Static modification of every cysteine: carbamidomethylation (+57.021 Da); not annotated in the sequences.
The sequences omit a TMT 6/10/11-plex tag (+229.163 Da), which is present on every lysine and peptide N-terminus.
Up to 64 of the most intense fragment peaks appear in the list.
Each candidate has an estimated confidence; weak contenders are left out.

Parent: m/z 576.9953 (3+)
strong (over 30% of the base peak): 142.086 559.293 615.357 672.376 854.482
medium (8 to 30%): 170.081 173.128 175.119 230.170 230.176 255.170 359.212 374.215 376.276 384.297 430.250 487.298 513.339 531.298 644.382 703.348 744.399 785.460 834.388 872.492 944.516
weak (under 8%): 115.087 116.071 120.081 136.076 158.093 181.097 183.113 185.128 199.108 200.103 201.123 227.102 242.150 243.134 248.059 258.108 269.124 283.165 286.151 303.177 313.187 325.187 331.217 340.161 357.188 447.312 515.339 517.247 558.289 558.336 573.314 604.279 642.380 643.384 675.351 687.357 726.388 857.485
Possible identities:
1) EAEILSLEGAIAQR (firm, 99%)
Formula: C72[13C]4H130N19[15N]O25; Error: +1.2 ppm; Explained intensity: 71%; Bond coverage: 13 of 13; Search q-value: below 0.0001; Protein match: E3 ubiquitin-protein ligase TRIM56 (TRIM56, Q9BRZ2); Residues: 318-331; Residues the ladder does not order: none
Peaks accounted for: y1 175.12; y2 303.18; y3 374.22; y4 487.30; y5 558.34; y6 615.36; y7 744.40; y8 857.49; y9 944.52; b1 359.21; b2 430.25; b3 559.29; b4 672.38; b5 785.46; b6 872.49; y1-NH3 158.09; y2-NH3 286.15; y3-NH3 357.19; y7-H2O 726.39; b6-H2O 854.48; a1 331.22; a3 531.30; a4 644.38; internal LS-CO 173.13; internal LS-H2O 183.11; internal AI 185.13; internal AQ 200.10; internal LS 201.12; internal GAI 242.15; internal EI 243.13; internal EGA 258.11; internal IAQ 313.19; tag ion 230.17

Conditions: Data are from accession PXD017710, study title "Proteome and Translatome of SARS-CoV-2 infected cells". The biological material was derived from Homo sapiens. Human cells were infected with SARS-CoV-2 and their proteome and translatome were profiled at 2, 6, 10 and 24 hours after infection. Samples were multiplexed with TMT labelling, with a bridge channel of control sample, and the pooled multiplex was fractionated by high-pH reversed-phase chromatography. Experimental condition: run type: fraction series; material: cells; fraction: 3. Cleaved with trypsin. Instrument and fragmentation method: Q Exactive HF, HCD.